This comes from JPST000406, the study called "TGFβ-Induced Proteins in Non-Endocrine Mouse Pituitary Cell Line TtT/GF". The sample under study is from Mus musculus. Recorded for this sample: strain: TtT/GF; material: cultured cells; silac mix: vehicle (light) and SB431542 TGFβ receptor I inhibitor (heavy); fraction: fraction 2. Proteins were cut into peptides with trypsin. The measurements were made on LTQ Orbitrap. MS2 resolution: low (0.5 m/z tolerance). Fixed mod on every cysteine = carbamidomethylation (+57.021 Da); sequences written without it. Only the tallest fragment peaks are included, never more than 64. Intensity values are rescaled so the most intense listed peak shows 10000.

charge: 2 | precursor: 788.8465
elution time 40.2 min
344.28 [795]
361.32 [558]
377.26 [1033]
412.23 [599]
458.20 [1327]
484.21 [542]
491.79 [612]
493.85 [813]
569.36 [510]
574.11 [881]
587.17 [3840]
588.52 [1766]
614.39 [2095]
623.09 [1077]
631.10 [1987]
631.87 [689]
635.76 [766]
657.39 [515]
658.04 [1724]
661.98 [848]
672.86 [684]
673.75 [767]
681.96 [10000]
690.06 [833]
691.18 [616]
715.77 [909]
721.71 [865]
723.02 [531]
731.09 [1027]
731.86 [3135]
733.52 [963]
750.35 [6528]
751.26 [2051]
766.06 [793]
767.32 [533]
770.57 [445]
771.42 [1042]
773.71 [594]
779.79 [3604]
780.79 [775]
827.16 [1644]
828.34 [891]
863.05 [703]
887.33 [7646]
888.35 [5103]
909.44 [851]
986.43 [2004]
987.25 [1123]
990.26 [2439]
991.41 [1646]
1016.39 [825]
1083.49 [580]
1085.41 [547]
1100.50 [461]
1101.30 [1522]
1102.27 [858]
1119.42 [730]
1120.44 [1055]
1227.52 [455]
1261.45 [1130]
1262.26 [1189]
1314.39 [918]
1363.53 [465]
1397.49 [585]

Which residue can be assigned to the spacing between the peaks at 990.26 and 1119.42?
The gap equals 129.16 and corresponds to glutamate (E), which has a residue mass of 129.04.

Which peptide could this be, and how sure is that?
DVTCDVHYENYR[+6.0201]
Assignment confidence: almost certain, 99%

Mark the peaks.
m/z 344.28: y2
m/z 458.20: y3
m/z 493.85: y7^2
m/z 574.11: b5-17
m/z 587.17: y4
m/z 631.10: y9^2
m/z 681.96: y10^2
m/z 750.35: y5
m/z 751.26: y5 13C
m/z 779.79: parent-18^2
m/z 827.16: b7
m/z 828.34: b7 13C
m/z 887.33: y6
m/z 888.35: y6 13C
m/z 986.43: y7
m/z 987.25: y7 13C
m/z 990.26: b8
m/z 991.41: b8 13C
m/z 1083.49: y8-18
m/z 1101.30: b9-18 or y8
m/z 1119.42: b9
m/z 1261.45: y9

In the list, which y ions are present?
y2, y3, y4, y5, y6, y7, y9 and y10.

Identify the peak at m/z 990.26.
You are looking at b8 at m/z 990.26, which corresponds to the first 8 residues (DVTCDVHY), charge 1+.

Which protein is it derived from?
Septin-5 (Septin5, Q9Z2Q6), residues 297 to 308 (other genes whose proteins hold it: 1).

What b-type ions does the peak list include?
b7, b8 and b9.